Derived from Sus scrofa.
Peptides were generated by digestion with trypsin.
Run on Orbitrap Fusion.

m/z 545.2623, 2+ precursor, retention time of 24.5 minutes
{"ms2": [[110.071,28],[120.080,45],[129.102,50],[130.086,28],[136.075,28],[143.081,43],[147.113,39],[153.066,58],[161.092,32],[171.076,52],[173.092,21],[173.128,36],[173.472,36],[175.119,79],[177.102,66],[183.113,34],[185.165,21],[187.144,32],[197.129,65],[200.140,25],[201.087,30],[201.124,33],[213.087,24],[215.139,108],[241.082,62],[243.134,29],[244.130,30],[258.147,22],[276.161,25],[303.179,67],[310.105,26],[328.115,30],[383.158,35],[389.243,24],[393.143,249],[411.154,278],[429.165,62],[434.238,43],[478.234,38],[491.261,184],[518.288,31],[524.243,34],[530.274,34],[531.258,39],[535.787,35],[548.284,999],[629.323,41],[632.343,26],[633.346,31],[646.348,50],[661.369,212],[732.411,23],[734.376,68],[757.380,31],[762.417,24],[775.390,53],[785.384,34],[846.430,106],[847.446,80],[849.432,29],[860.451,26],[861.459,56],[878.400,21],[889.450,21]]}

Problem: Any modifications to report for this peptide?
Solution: Yes, namely cyclisation to pyroglutamate on the N-terminus.

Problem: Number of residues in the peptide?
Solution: It has 11 residues.

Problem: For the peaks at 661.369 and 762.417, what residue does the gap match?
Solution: Delta = 101.048; match: threonine (T) (residue mass 101.048).

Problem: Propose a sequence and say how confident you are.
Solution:
1. (-17.03)-QESTLGGGTTR: near certain, 99%

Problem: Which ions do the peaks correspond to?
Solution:
175.119 y1
187.144 internal TL-CO
197.129 internal TL-H2O
213.087 a2
215.139 internal TL
241.082 b2
310.105 b3-H2O
328.115 b3
411.154 b4-H2O
429.165 b4
434.238 y4
491.261 y5
524.243 b5-H2O
530.274 y6-H2O
531.258 y6-NH3
548.284 y6
661.369 y7
762.417 y8
Likely also present: ELAEQELEK (2+), giving y1 147.113, b2 243.134, y3 389.243, y4 518.288, y5 646.348, y6 775.390, y7 846.430